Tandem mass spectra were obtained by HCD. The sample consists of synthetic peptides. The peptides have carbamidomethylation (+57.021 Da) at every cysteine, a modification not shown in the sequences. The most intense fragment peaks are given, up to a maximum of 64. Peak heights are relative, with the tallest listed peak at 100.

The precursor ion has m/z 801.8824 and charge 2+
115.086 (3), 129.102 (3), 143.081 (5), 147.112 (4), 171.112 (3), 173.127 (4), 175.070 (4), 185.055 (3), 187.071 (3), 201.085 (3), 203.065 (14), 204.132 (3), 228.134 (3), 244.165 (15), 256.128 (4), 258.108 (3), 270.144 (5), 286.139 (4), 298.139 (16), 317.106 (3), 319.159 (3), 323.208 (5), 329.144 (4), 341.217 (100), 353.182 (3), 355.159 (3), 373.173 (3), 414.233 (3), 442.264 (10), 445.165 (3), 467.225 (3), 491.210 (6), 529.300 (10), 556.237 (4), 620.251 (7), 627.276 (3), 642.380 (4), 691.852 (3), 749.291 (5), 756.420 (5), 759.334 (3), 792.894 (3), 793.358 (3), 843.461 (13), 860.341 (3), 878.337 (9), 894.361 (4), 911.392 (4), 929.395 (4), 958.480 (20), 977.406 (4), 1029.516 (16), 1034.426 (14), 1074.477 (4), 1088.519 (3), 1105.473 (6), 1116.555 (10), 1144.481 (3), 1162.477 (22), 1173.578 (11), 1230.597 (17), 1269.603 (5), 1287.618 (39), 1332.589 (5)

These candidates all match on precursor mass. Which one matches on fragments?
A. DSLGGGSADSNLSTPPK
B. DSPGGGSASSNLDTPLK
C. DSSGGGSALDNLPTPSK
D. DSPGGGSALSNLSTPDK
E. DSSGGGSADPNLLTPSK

DSLGGGSADSNLSTPPK (A).

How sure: 99%
Marked peaks: 341.217 (y3), 1287.618 (y14), 958.480 (y9), 1230.597 (y13), 298.139 (b3-H2O), 1029.516 (y10), 244.165 (y2), 203.065 (b2), 843.461 (y8), 1173.578 (y12), 442.264 (y4), 1116.555 (y11), 529.300 (y5), 1269.603 (y14-H2O), 323.208 (y3-H2O), 756.420 (y7), 147.112 (y1), 1074.477 (b12), 175.070 (a2), 556.237 (b7-H2O), 286.139 (int. STP), 642.380 (y6), 171.112 (int. LG), 792.894 (parent-H2O++), 187.071 (int. AD), 373.173 (b4), 627.276 (b8-H2O), 228.134 (int. NL), 355.159 (b4-H2O), 317.106 (int. DSN), 129.102 (y1-H2O), 185.055 (b2-H2O), 1144.481 (b13-NH3), 691.852 (y15-H2O++), 793.358 (parent-NH3++)
Probable co-eluting peptide: AAEGLGAGVEEEGDDGK/2 at m/z 802.36, with 143.081 (b2), 319.159 (y3), 329.144 (b4), 491.210 (y5), 620.251 (y6), 749.291 (y7), 878.337 (y8), 977.406 (y9), 1034.426 (y10), 1332.589 (y14)